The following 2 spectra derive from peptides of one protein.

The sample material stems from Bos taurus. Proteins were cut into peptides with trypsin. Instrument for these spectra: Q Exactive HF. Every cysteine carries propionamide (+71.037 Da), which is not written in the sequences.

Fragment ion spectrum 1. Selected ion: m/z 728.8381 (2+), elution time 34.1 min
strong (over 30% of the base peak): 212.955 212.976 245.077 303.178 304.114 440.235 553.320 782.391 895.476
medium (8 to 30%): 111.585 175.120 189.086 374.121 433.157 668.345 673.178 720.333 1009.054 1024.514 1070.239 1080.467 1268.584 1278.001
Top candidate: TSDEEINDLHQR
How sure: 99%
Runners-up: none in contention
Ions assigned: y6 (782.391); y7 (895.476); y3 (440.235); y4 (553.320); y2 (303.178); int. DE (245.077); b3 (304.114); y10 (1268.584); y8 (1024.514); int. DEE (374.121); y1 (175.120); y5 (668.345); parent-NH3 2+ (720.333); b2 (189.086); b4 (433.157)

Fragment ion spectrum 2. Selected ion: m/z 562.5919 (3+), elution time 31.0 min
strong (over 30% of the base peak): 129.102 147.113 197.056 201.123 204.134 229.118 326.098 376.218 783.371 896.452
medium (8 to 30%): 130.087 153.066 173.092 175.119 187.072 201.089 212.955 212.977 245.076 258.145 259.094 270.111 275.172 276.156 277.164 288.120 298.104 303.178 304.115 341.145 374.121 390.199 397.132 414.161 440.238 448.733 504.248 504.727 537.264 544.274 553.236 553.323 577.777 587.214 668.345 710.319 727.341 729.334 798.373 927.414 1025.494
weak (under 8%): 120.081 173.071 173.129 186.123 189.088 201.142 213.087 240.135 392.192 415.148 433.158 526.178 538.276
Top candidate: VETSDEEIN[+0.9840]DLHQR
How sure: 99%
Runners-up: none in contention
Ions assigned: y6 (783.371); a2 (201.123); b2 (229.118); y7 (896.452); y1 (175.119); y4 (553.323); y5 (668.345); y3 (440.238); y2 (303.178); int. DEE (374.121); y7 2+ (448.733); y12 2+ (729.334); y8 (1025.494); y9 2+ (577.777); y8-H2O 2+ (504.248); int. TSD (304.115); y4 2+ (277.164); int. ETSD (433.158); y6 2+ (392.192)

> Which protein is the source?
Epoxide hydrolase 1 (EPHX1, A0A3Q1M9R4).

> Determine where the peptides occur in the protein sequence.
VETSDEEINDLHQR (112-125), TSDEEINDLHQR (114-125).

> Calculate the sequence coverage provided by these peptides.
The covered part amounts to 14 of 510 residues (3%).